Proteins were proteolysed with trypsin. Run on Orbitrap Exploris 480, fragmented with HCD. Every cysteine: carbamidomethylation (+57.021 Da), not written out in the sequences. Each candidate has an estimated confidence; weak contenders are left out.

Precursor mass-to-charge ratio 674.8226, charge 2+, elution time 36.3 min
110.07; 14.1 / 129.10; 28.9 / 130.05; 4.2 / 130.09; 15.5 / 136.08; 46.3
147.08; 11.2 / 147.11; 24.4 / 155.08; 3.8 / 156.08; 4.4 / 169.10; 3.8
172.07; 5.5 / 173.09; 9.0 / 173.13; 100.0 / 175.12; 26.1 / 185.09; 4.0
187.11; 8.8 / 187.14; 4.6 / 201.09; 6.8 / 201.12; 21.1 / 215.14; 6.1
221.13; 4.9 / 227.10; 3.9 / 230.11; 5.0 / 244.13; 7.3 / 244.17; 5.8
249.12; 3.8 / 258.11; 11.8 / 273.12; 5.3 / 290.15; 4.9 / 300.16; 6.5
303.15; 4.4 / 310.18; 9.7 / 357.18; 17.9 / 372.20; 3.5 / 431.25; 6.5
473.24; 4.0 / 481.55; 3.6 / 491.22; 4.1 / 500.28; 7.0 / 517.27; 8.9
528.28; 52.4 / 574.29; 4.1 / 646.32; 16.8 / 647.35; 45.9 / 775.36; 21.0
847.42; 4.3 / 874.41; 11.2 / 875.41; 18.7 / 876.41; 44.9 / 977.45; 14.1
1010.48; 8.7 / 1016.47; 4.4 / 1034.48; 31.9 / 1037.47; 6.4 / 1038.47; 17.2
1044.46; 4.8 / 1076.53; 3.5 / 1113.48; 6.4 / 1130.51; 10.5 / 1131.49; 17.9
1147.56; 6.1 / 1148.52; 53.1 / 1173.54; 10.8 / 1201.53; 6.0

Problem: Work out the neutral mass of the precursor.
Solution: Subtract 1.00728 from the m/z and multiply the result by 2: 1347.631 Da.

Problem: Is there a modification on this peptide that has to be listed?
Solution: No, there is none to report.

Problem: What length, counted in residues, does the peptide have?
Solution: Peptide length = 12 residues.

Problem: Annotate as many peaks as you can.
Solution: 175.12 is y1; 290.15 is y2; 517.27 is y4; 646.32 is y5; 775.36 is y6; 876.41 is y7; 977.45 is y8; 1034.48 is y9; 1148.52 is y10; 201.12 is b2; 273.12 is y2-NH3; 1016.47 is y9-H2O; 1130.51 is y10-H2O; 1131.49 is y10-NH3; 173.13 is a2; 172.07 is int(NG); 357.18 is int(ENL)

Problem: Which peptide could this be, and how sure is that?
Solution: SINGTTEENLDR (99%)

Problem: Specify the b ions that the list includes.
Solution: b2.

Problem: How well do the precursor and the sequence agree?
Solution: From the calculated m/z, 674.8206, an error of +3.0 ppm follows.

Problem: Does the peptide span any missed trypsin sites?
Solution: No.

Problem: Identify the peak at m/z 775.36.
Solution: The signal at m/z 775.36 corresponds to y6, namely the last 6 residues (EENLDR), charge 1+.